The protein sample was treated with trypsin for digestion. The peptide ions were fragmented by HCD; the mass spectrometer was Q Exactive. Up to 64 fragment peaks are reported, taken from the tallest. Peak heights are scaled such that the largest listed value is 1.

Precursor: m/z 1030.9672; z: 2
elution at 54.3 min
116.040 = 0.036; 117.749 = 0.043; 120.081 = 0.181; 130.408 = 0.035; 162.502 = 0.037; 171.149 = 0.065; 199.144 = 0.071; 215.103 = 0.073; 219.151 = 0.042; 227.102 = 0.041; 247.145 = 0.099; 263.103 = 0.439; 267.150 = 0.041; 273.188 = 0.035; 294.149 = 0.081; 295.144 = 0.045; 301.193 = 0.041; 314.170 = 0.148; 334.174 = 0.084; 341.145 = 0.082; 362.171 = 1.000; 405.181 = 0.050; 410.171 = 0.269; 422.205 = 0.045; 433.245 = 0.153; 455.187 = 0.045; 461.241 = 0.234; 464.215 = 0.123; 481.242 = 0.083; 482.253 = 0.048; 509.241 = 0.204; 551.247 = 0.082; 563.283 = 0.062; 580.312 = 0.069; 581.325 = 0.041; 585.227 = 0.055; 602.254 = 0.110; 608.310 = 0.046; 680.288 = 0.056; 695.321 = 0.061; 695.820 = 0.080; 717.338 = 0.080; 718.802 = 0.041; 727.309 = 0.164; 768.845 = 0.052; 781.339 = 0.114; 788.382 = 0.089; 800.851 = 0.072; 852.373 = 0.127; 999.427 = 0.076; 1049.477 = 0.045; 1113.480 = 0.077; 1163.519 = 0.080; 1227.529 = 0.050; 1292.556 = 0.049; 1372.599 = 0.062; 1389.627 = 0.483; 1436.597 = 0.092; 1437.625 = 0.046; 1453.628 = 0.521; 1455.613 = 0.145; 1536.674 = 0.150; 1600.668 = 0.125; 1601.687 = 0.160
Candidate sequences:
- FDVVFPENNFATEEQM(ox)K | 99%
Chemical formula: C92H133N21O31S | Calculated mass: 2059.9197 Da | Bond coverage: 13 of 16 | Observed mass: 2059.920 Da | Residues whose order the peaks leave open: F1-D2, P6-E7, M16-K17
Matched peaks: 362.171: b3; 1453.628: y12; 1389.627: y12-CH4SO; 263.103: b2; 461.241: b4; 120.081: imm F; 727.309: y12 2+; 433.245: a4; 314.170: int DVV; 852.373: y7; 1600.668: y13; 781.339: y6; 602.254: int PENNF; 247.145: int VF; 1436.597: y12-NH3; 788.382: y7-CH4SO; 334.174: a3; 551.247: y4; 341.145: int PEN; 294.149: y2; 717.338: y6-CH4SO; 695.820: y12-CH4SO 2+ isotope; 1113.480: y9; 999.427: y8; 215.103: int DV; 800.851: y13 2+; 199.144: int VV; 580.312: a5; 171.149: int VV-CO; 695.321: y12-CH4SO 2+; 680.288: y5; 768.845: y13-CH4SO 2+; 405.181: y3-NH3; 1227.529: y10; 608.310: b5; 422.205: y3; 455.187: int PENN; 219.151: int VF-CO; 718.802: y12-NH3 2+; 227.102: int PE